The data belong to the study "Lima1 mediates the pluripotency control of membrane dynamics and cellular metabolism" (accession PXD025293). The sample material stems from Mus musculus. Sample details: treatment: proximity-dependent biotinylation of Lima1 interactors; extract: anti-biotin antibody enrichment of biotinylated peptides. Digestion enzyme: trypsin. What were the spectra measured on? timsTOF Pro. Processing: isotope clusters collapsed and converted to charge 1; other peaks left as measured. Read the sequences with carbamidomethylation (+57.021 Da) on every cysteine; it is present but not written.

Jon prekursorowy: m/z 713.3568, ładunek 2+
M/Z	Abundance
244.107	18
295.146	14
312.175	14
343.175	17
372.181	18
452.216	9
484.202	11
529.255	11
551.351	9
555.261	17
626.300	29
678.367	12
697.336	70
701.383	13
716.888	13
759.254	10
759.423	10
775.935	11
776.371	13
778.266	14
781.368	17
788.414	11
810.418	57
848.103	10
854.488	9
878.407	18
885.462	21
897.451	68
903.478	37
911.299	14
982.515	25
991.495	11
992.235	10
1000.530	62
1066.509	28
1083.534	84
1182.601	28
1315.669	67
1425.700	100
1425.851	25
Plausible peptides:
  GWVWSLAAQDHR - 99%
Modifications: none
Calculated monoisotopic mass: 1424.6949 Da
Source protein: F-box/WD repeat-containing protein 9 (Fbxw9, F8VPX2)
Measured neutral mass: 1424.699 Da
Identified fragments: 244.107 (b2), 295.146 (y2-NH3), 312.175 (y2), 343.175 (b3), 529.255 (b4), 555.261 (y4), 626.300 (y5), 697.336 (y6), 810.418 (y7), 897.451 (y8), 1066.509 (y9-NH3), 1083.534 (y9), 1182.601 (y10), 1425.700 (parent)